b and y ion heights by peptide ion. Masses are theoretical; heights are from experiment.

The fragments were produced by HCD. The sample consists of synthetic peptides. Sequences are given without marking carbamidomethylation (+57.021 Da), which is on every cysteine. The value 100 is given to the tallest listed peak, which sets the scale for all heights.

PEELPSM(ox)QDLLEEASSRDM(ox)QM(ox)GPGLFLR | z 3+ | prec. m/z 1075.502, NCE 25
175.119 (7) [y1]
227.103 (47) [b2]
356.145 (100) [b3]
469.229 (78) [b4]
566.282 (5) [b5]
849.409 (6) [y15^2]
906.487 (3) [y8]
913.930 (5) [y16^2]
978.451 (7) [y17^2]
1022.462 (3) [b18^2]
1034.993 (7) [y18^2]
1091.535 (10) [y19^2]
1149.049 (6) [y20^2]
1156.519 (3) [b10]
1181.581 (11) [y10]
1213.078 (8) [y21^2]
1286.596 (3) [y22^2]
1330.112 (7) [y23^2]
1378.638 (88) [y24^2]
1398.646 (4) [b12]
1435.180 (6) [y25^2]
1499.701 (8) [y26^2]

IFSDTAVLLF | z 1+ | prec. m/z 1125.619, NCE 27
166.086 (11) [y1]
261.160 (24) [b2]
279.170 (13) [y2]
348.192 (12) [b3]
463.219 (18) [b4]
564.266 (30) [b5]
635.304 (56) [b6]
734.372 (100) [b7]
847.456 (70) [b8]
960.540 (44) [b9]

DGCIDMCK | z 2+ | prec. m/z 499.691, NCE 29
147.113 (15) [y1]
173.056 (14) [b2]
277.109 (1) [y4^2]
307.143 (41) [y2]
333.086 (50) [b3]
413.666 (15) [y6^2]
438.184 (37) [y3]
442.177 (1) [y7^2]
446.170 (3) [b4]
553.211 (100) [y4]
561.197 (2) [b5]
666.295 (86) [y5]
692.238 (1) [b6]
826.326 (17) [y6]
883.347 (3) [y7]

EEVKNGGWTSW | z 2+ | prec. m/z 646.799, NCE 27
205.097 (88) [y1]
259.092 (25) [b2]
292.129 (100) [y2]
358.161 (4) [b3]
393.177 (10) [y3]
501.238 (3) [b9^2]
517.756 (3) [y9^2]
582.278 (4) [y10^2]
600.299 (4) [b5]
657.320 (4) [b6]
714.342 (7) [b7]
807.342 (5) [y7]
900.421 (14) [b8]
935.437 (23) [y8]
1001.469 (15) [b9]
1034.505 (17) [y9]
1088.501 (15) [b10]

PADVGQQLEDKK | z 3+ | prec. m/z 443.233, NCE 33
138.108 (11) [y2^2]
147.113 (34) [y1]
169.097 (30) [b2]
195.621 (3) [y3^2]
260.142 (2) [y4^2]
275.208 (100) [y2]
284.124 (94) [b3]
316.684 (13) [y5^2]
380.714 (4) [y6^2]
383.193 (86) [b4]
390.235 (39) [y3]
440.214 (64) [b5]
444.743 (2) [y7^2]
473.254 (21) [y8^2]
519.277 (74) [y4]
522.788 (21) [y9^2]
568.273 (37) [b6]
580.301 (16) [y10^2]
591.293 (2) [b11^2]
615.820 (30) [y11^2]
632.361 (69) [y5]
696.331 (17) [b7]
760.420 (19) [y6]
809.415 (1) [b8]
888.479 (2) [y7]
945.500 (17) [y8]
1044.568 (2) [y9]
1053.485 (2) [b10]

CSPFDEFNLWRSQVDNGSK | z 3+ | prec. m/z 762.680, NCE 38
147.113 (100) [y1]
234.145 (45) [y2]
248.070 (64) [b2]
291.166 (61) [y3]
405.209 (98) [y4]
520.236 (33) [y5]
588.791 (13) [y10^2]
619.305 (19) [y6]
645.333 (17) [y11^2]
702.355 (14) [y12^2]
775.889 (32) [y13^2]
834.395 (14) [y8]
840.410 (52) [y14^2]
897.924 (48) [y15^2]
971.458 (56) [y16^2]
990.496 (47) [y9]
1019.984 (47) [y17^2]
1176.576 (37) [y10]
1403.703 (13) [y12]

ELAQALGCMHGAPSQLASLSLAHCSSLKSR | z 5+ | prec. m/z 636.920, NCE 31
175.119 (17) [y1]
243.134 (27) [b2]
262.151 (7) [y2]
314.171 (7) [b3]
339.201 (3) [y6^2]
390.246 (6) [y3]
415.884 (3) [y11^3]
442.230 (3) [b4]
482.589 (4) [y13^3]
487.745 (34) [y8^2]
506.268 (5) [y14^3]
513.267 (9) [b5]
523.264 (24) [y9^2]
556.255 (3) [b10^2]
579.806 (20) [y10^2]
590.362 (3) [y5]
620.284 (10) [b12^2]
623.322 (74) [y11^2]
648.011 (5) [y18^3]
668.810 (2) [b13^2]
677.394 (16) [y6]
679.864 (32) [y12^2]
712.326 (7) [b14^2]
723.380 (100) [y13^2]
736.383 (10) [y21^3]
758.899 (80) [y14^2]
815.441 (27) [y15^2]
833.407 (6) [y23^3]
835.400 (3) [b24^3]
837.425 (33) [y7]
852.414 (13) [y24^3]
868.416 (3) [b17^2]
879.470 (3) [y16^2]
890.109 (8) [y25^3]
913.788 (12) [y26^3]
922.986 (4) [y17^2]
971.512 (7) [y18^2]
974.484 (28) [y8]
1035.542 (4) [y20^2]
1045.521 (19) [y9]
1111.502 (6) [b10]
1158.605 (4) [y10]
1239.561 (4) [b12]
1245.637 (4) [y11]